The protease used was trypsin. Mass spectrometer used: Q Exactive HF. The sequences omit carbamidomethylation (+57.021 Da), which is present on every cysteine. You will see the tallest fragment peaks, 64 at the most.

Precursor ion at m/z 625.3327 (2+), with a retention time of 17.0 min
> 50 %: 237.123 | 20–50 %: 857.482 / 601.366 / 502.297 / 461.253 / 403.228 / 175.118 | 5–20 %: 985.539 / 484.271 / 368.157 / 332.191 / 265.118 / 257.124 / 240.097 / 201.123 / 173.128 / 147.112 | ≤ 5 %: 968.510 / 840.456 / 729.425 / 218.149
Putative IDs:
1. TYQQQVVANAK (confident)
Formula: C54H88N16O18; Bonds covered: 9 of 10; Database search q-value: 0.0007; Precursor neutral mass: 1248.651 Da; Residues whose order the peaks leave open: T1-Y2
What each peak is:
147.11 → y1
201.12 → y2-NH3
218.15 → y2
237.12 → a2
257.12 → internal QQ
265.12 → b2
332.19 → y3
403.23 → y4
502.30 → y5
601.37 → y6
729.43 → y7
840.46 → y8-NH3
857.48 → y8
968.51 → y9-NH3
985.54 → y9